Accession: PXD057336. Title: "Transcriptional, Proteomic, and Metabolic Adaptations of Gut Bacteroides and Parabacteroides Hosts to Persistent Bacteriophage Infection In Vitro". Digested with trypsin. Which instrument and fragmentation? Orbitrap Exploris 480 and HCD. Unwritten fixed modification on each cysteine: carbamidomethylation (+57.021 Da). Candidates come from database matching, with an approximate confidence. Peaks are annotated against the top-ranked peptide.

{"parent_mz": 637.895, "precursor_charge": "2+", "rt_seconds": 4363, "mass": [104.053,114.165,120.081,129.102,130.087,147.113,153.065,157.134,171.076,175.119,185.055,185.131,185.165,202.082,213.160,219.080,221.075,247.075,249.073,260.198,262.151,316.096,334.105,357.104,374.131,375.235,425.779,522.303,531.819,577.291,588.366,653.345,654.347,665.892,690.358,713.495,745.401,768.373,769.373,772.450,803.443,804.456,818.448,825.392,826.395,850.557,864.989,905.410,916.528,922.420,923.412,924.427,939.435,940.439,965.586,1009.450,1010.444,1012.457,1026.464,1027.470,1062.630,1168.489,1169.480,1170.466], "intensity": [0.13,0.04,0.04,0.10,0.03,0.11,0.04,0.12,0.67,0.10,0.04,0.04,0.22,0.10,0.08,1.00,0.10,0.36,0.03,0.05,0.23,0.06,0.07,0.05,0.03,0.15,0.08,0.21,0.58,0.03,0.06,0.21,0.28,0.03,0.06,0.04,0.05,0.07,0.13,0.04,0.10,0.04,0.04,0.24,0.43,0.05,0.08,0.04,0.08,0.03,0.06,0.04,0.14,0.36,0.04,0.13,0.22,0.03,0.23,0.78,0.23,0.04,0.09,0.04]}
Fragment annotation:
147.113: y1 +K
260.198: y2 +I
713.495: y6
850.557: y7 +H
425.779: y7²⁺
965.586: y8 +D
1062.630: y9 +P
531.819: y9²⁺
588.366: y10²⁺ +L
213.160: b2 +VL
129.102: y1-H2O
130.087: y1-NH3
185.165: a2
Candidate peptides: {"VLPDHNLLLIK": 0.99}
Formula: C60H103N15O15
Monoisotopic mass: 1273.7758 Da
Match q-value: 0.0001
Species: Bacteroides intestinalis
Probably mixed in: DMSNGDMFLSR (2+), giving y1 175.119, b2 247.075, y2 262.151, b3 334.105, y3 375.235, y4 522.303, y5 653.345, y6 768.373, y7 825.392, y8 939.435, y9 1026.464